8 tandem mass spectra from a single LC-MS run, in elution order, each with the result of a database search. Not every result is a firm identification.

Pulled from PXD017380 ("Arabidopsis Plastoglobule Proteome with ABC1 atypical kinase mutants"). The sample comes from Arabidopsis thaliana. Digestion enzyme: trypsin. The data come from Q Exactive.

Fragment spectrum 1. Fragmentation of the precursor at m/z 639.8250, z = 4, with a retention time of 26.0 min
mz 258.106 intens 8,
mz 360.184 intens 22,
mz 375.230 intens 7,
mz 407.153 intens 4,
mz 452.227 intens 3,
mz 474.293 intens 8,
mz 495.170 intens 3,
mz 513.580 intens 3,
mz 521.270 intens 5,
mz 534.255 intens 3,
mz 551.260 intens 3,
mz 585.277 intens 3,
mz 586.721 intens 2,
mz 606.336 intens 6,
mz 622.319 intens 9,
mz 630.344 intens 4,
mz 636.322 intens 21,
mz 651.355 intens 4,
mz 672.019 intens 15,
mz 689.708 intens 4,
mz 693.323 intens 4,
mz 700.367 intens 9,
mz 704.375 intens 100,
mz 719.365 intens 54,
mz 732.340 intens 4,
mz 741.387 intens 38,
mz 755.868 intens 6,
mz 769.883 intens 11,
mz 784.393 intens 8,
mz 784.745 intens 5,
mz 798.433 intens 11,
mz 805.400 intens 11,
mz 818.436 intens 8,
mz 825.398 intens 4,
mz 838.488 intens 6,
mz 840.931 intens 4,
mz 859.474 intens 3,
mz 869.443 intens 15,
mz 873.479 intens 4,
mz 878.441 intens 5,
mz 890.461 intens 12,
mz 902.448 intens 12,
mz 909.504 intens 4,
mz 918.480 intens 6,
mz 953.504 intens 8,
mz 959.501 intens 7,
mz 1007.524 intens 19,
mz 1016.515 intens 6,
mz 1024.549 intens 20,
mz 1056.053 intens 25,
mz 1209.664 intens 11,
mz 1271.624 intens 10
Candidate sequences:
1. STEQPPHVEGDAVK[+57.0215]ADAGHVVVEK - 40%
Observed mass: 2555.271 Da
Matched peaks:
- 375.230: y3
- 474.293: y4
- 838.488: y8
- 953.504: y9
- 1024.549: y10
- 1209.664: y11
- 840.931: y16 2+
- 890.461: y17 2+
- 1007.524: y19 2+
- 672.019: y19 3+
- 1056.053: y20 2+
- 704.375: y20 3+

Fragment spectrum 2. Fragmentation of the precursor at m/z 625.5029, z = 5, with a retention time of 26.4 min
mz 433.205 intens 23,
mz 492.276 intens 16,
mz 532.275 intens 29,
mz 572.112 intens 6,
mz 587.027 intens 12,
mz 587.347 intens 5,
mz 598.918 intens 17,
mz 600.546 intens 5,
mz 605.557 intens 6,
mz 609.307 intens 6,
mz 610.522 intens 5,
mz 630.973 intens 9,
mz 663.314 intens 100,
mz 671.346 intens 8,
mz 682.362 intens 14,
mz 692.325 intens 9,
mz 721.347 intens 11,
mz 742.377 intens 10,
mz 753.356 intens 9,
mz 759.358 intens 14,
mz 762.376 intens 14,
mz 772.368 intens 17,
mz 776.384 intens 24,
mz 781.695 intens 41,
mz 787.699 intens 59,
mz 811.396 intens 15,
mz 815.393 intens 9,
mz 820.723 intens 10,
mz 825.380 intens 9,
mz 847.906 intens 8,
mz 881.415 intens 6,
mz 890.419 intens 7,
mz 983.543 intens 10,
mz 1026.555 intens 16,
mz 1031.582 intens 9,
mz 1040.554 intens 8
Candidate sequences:
1. LRPEGEEAEKEDEHKIPN[+0.9840]GNSVMVEER picked at isotope +1 - 75%
2. LRPEGEEAEKEDEHKIPNGN[+0.9840]SVMVEER picked at isotope +1 - 10%
Observed mass: 3122.478 Da (M+1 peak)
Matched peaks, assuming the first:
- 433.205: y3
- 532.275: y4
- 663.314: y5
- 762.376: y6
- 682.362: b6
- 811.396: b7
- 692.325: b12 2+
- 825.380: b14 2+
- 630.973: b16 3+
- 787.699: b21 3+
- 820.723: b22 3+

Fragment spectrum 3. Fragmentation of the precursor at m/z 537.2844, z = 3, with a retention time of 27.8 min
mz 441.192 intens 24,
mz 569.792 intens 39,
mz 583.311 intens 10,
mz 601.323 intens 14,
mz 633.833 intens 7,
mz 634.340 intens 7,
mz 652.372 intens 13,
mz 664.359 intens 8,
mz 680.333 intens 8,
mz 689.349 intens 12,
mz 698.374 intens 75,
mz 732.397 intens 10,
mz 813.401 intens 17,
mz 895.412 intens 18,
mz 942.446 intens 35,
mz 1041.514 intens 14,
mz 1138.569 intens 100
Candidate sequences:
1. TIEKPVEDPS[+27.9949]ELPK - 85%
Monoisotopic mass: 1608.8247 Da | Precursor error: +4.2 ppm | Bonds covered: 7 of 13 | Observed mass: 1608.831 Da
Matched peaks:
- 601.323: y5
- 698.374: y6
- 813.401: y7
- 942.446: y8
- 1041.514: y9
- 1138.569: y10
- 569.792: y10 2+
- 633.833: y11 2+
- 583.311: y5-H2O
- 689.349: y12-H2O 2+

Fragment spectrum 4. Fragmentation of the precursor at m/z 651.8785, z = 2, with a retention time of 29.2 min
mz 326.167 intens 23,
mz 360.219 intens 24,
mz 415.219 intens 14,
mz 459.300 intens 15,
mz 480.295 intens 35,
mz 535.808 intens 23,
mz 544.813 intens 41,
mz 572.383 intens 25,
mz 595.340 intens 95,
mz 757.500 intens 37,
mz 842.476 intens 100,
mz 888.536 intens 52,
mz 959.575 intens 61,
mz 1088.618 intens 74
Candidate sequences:
1. ITEAMK[+57.0215]LVAAAK - 75%
Observed mass: 1301.742 Da
Matched peaks:
- 360.219: y4
- 459.300: y5
- 572.383: y6
- 757.500: y7
- 888.536: y8
- 959.575: y9
- 480.295: y9 2+
- 1088.618: y10
- 544.813: y10 2+
- 595.340: y11 2+
- 415.219: b4
- 535.808: y10-H2O 2+
- 326.167: b3-H2O

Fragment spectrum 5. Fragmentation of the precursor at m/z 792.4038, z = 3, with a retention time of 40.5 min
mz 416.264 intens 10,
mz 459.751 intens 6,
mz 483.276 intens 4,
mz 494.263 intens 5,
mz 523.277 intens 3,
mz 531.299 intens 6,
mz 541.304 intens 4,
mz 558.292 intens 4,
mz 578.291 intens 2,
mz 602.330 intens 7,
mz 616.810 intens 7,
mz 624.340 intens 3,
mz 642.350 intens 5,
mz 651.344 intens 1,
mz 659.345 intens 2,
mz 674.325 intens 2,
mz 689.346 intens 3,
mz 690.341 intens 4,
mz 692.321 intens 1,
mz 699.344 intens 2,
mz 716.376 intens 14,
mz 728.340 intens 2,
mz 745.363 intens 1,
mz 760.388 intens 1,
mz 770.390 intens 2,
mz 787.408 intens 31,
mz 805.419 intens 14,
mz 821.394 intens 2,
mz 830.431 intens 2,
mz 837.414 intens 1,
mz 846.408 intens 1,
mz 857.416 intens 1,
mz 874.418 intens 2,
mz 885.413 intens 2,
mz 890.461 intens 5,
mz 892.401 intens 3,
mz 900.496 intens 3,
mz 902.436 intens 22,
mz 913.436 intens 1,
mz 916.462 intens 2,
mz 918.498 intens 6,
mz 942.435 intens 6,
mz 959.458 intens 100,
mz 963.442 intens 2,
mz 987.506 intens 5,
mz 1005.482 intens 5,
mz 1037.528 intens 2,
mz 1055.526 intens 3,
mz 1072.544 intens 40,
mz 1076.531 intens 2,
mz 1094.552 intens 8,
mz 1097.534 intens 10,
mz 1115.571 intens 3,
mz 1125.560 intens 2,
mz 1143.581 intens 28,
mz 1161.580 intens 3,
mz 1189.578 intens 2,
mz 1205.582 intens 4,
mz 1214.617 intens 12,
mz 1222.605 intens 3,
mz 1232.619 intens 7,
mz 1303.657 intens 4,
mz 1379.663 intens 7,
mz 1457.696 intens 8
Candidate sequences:
1. VQLAETYLS[+27.9949]QAALGDANADAIGR - 85%
Monoisotopic mass: 2374.1765 Da | Precursor error: +5.5 ppm | Bonds covered: 14 of 22 | Observed mass: 2374.190 Da
Matched peaks:
- 416.264: y4
- 531.299: y5
- 602.330: y6
- 716.376: y7
- 787.408: y8
- 902.436: y9
- 959.458: y10
- 1072.544: y11
- 1143.581: y12
- 1214.617: y13
- 1457.696: y15
- 541.304: b5
- 642.350: b6
- 805.419: b7
- 918.498: b8
- 1161.580: b10
- 1232.619: b11
- 1303.657: b12
- 699.344: y7-NH3
- 770.390: y8-NH3
- 885.413: y9-NH3
- 942.435: y10-NH3
- 1055.526: y11-NH3
- 1125.560: y12-H2O
- 624.340: b6-H2O
- 900.496: b8-H2O

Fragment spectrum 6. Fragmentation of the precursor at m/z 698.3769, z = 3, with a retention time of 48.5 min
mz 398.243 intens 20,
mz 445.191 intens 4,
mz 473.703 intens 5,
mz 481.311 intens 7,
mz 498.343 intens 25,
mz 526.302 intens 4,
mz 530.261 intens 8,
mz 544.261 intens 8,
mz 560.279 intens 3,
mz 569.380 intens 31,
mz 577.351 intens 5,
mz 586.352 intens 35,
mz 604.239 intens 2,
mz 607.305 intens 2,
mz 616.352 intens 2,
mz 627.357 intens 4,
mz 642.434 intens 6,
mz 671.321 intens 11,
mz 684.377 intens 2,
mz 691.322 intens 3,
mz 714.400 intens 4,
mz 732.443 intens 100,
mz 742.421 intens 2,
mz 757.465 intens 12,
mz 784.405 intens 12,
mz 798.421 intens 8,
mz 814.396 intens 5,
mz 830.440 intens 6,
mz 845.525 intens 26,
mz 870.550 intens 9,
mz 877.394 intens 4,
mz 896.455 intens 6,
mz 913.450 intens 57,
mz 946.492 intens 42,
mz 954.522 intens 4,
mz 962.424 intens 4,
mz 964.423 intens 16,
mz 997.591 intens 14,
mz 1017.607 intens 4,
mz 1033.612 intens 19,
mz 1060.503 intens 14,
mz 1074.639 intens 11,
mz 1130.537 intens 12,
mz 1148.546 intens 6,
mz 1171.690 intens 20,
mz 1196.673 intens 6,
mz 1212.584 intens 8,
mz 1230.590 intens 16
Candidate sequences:
1. VPIICTGNDFSTLYAPLIR - 99%
Monoisotopic mass: 2092.1027 Da | Precursor error: +2.9 ppm | Bonds covered: 10 of 18 | Observed mass: 2092.109 Da
Matched peaks:
- 498.343: y4
- 569.380: y5
- 732.443: y6
- 845.525: y7
- 1033.612: y9
- 784.405: y14 2+
- 526.302: b5
- 627.357: b6
- 684.377: b7
- 798.421: b8
- 913.450: b9
- 1060.503: b10
- 481.311: y4-NH3
- 1130.537: b11-NH3
- 1230.590: b12-H2O

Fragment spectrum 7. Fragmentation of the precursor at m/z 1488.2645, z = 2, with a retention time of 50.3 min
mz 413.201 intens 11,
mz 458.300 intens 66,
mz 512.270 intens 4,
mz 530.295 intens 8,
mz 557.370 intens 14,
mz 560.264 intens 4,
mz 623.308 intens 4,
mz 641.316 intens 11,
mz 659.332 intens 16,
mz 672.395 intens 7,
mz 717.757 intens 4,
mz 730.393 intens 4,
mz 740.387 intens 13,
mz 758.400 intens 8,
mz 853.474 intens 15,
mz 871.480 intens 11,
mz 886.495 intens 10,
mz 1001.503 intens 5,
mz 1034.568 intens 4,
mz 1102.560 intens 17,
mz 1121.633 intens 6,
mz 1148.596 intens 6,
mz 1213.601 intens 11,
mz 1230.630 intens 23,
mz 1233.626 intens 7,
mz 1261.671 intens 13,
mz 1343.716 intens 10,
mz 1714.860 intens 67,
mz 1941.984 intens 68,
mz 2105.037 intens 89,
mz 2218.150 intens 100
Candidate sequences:
1. SETLVEVLYNINEQLQTDDVDVPLTK - 99%
Monoisotopic mass: 2974.5023 Da | Precursor error: +4.1 ppm | Bonds covered: 15 of 25 | Observed mass: 2974.514 Da
Matched peaks:
- 458.300: y4
- 557.370: y5
- 672.395: y6
- 886.495: y8
- 1001.503: y9
- 1102.560: y10
- 1230.630: y11
- 1343.716: y12
- 1714.860: y15
- 1941.984: y17
- 2105.037: y18
- 2218.150: y19
- 530.295: b5
- 659.332: b6
- 758.400: b7
- 871.480: b8
- 1148.596: b10
- 1261.671: b11
- 1213.601: y11-NH3
- 413.201: b4-H2O
- 512.270: b5-H2O
- 641.316: b6-H2O
- 740.387: b7-H2O
- 853.474: b8-H2O

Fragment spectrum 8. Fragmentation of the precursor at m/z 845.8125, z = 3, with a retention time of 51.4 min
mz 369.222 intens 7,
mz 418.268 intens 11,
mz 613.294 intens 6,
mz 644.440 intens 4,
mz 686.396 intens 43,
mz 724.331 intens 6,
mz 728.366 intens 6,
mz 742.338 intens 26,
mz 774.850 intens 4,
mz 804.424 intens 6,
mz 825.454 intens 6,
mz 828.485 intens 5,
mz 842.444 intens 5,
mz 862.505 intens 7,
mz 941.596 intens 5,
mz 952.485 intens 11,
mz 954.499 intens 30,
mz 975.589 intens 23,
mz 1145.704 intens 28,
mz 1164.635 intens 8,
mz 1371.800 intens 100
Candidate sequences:
1. VLPTAQSGAEPLPEGLLW[+31.9898]LLLTGK - 40%
Observed mass: 2534.416 Da
Matched peaks:
- 418.268: y4
- 644.440: y6
- 862.505: y7
- 975.589: y8
- 1145.704: y10
- 1371.800: y12
- 686.396: y12 2+
- 825.454: b9
- 954.499: b10
- 1164.635: b12
- 728.366: PEGLLW[+31.9898] internal